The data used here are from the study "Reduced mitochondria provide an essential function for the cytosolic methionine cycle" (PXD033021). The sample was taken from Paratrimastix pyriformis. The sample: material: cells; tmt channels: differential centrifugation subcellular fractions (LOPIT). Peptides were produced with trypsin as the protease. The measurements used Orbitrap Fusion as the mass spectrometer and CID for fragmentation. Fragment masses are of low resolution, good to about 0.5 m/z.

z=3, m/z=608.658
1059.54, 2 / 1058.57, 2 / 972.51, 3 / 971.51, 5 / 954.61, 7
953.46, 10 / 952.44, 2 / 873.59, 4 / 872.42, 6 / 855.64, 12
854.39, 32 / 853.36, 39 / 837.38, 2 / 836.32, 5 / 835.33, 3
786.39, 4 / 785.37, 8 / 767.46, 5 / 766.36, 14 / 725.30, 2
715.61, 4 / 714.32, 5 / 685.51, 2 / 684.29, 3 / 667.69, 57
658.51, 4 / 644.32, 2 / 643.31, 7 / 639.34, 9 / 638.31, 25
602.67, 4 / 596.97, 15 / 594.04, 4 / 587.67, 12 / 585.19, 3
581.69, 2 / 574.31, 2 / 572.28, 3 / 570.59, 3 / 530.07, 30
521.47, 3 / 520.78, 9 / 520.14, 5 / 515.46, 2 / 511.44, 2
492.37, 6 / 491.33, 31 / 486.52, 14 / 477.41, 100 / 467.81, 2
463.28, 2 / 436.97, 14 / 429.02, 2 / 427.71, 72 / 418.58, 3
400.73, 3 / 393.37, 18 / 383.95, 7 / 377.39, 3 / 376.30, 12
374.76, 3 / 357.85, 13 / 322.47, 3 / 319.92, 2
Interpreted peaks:
376.30,y1
491.33,y2
638.31,y3
766.36,y4
853.36,y5
952.44,y6
572.28,b4
643.31,b5
714.32,b6
357.85,b6(2+)
785.37,b7
393.37,b7(2+)
872.42,b8
436.97,b8(2+)
971.51,b9
486.52,b9(2+)
1058.57,b10
530.07,b10(2+)
667.69,b12(2+)
835.33,y5-18
836.32,y5-17
953.46,b9-18
477.41,b9-18(2+)
427.71,b8-18(2+) or y5(2+)
377.39,y1 iso1
492.37,y2 iso1
639.34,y3 iso1
644.32,b5 iso1
786.39,b7 iso1
837.38,y5-17 iso1
873.59,b8 iso1
954.61,b9-18 iso1
972.51,b9 iso1
Call: [+229.1629]-EAAAAAASVSQM[+15.9949]DK[+229.1629]
Assignment confidence: almost certain, 99%
Mods: a TMT 6/10/11-plex tag on the N-terminus, oxidation on M12 and a TMT 6/10/11-plex tag on K14 | Molecular formula: C70[13C]8H132N18[15N]2O27S | Share of listed intensity explained: 77% | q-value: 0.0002 | Source protein: Single-stranded TG1-3 DNA-binding protein (PAPYR_3937, A0ABQ8UKZ5) | Residues: 51-64 | Organism: Paratrimastix pyriformis | Neutral mass: 1822.952 Da